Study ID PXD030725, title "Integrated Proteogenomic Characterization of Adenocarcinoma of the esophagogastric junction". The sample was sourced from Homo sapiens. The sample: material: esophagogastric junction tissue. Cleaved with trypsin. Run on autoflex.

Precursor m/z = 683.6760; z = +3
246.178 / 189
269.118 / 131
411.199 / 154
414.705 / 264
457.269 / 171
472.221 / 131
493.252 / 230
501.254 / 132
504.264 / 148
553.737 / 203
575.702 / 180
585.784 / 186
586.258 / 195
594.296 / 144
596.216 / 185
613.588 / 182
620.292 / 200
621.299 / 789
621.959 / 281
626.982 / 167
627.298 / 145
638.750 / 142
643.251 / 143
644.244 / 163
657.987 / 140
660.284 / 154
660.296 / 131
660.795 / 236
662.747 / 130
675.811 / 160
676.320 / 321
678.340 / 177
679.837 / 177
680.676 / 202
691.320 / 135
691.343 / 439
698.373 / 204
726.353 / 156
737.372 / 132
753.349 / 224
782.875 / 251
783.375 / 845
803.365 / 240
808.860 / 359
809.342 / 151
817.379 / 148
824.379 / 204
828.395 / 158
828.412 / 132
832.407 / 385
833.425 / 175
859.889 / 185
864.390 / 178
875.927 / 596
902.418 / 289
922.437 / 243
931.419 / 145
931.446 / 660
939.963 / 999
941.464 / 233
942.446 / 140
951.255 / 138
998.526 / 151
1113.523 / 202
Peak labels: 246.178 y2+ +VK; 620.292 y5+ +QMD; 691.343 y6+ +A; 828.395 y7+ +H; 414.705 y7++; 1113.523 y10+ +DAV; 676.320 y12++ +TH; 782.875 y14++ +NV; 832.407 y15++ +V; 875.927 y16++ +S; 939.963 y17++ +Q; 698.373 b7+; 679.837 b13++; 902.418 b17++; 931.446 y17-NH3++
Proposed sequence: AVQSVNVTHDAVHAQMDVK - 0.99
PTMs: none | Formula: C86H141N27O29S | Intensity explained: 35% | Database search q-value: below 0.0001 | Protein match: Small G protein signaling modulator 3 (SGSM3, Q96HU1) | Residues: 635-653 | Species: Homo sapiens